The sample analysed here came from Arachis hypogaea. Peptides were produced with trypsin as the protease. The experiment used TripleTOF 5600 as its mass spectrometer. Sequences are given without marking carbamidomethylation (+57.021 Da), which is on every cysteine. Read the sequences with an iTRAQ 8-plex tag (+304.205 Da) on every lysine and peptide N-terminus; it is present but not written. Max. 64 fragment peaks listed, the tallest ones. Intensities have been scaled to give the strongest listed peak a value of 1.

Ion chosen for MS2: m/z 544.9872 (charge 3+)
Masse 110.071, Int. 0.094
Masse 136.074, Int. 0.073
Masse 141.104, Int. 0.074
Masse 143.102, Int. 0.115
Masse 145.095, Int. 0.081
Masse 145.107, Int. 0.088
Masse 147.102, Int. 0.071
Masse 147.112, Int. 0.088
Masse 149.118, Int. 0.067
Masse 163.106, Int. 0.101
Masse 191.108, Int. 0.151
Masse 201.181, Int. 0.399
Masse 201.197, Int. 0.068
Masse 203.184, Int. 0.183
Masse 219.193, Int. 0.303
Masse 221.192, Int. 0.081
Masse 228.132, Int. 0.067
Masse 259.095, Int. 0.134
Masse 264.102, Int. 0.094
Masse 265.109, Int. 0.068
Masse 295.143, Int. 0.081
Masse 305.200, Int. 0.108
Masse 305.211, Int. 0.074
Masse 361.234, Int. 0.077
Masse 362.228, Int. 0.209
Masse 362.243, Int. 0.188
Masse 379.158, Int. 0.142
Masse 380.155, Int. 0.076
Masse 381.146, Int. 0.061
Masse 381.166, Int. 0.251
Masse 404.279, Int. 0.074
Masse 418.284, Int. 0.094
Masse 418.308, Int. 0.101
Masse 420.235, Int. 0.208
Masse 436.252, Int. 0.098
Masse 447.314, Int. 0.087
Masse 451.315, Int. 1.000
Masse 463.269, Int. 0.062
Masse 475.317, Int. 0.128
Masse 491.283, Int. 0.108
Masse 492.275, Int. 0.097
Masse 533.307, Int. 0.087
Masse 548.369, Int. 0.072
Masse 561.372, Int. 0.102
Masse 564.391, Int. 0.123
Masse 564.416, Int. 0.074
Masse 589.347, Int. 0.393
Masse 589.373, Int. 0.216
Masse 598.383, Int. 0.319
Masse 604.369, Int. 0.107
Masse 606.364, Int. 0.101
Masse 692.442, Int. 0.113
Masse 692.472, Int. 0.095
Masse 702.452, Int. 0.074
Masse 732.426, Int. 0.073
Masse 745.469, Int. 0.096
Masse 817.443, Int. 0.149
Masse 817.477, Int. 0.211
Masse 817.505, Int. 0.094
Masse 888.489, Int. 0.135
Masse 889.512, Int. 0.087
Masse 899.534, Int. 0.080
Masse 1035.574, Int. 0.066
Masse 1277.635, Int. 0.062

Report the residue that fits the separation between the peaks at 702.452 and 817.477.
Observed difference: 115.025. Matching residue: aspartate (D). Residue mass: 115.027.

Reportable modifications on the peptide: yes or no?
Nope.

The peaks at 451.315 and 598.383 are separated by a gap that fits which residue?
The residue matching the gap of 147.068 is phenylalanine (F), residue mass 147.068.

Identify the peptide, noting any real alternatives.
1. GLNLDAFFK (confidence 0.99)

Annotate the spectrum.
451.32: y1 | 598.38: y2 | 589.37: b3 | 817.48: b5 | 362.23: b1 | 475.32: b2 | 561.37: a3 | 745.47: y3 | 305.21: whole tag | 702.45: b4 | 1035.57: b7

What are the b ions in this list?
b1, b2, b3, b4, b5 and b7.

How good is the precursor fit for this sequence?
Error in ppm: -6.0 (calculated m/z 544.9905).